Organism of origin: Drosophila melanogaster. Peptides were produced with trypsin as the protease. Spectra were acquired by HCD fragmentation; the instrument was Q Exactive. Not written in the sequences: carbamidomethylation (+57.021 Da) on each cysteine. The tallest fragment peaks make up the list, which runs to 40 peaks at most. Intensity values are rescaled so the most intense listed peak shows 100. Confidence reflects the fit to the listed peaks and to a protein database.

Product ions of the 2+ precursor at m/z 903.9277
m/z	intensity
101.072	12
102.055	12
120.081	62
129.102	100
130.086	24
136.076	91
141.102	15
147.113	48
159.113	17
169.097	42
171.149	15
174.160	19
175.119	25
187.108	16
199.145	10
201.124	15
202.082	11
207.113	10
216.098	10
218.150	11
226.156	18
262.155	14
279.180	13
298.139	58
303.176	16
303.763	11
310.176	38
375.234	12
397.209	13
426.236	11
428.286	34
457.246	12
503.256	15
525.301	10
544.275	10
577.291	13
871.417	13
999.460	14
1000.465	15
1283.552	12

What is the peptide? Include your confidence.
KPAEVTEDEYTSFYK
P(correct): 99%
Other candidates: -

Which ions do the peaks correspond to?
immonium E 102.055, immonium F 120.081, y1-H2O 129.102, y1-NH3 130.086, immonium Y 136.076, y1 147.113, b2 226.156, b3-H2O 279.180, int. PAE 298.139, y2 310.176, int. PAEV 397.209, b4 426.236, y3 457.246, b5 525.301, y4 544.275, b9 999.460, b9 isotope 1000.465

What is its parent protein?
Heat shock protein 83 (Gp93, Q9VAY2), residues 346 to 360.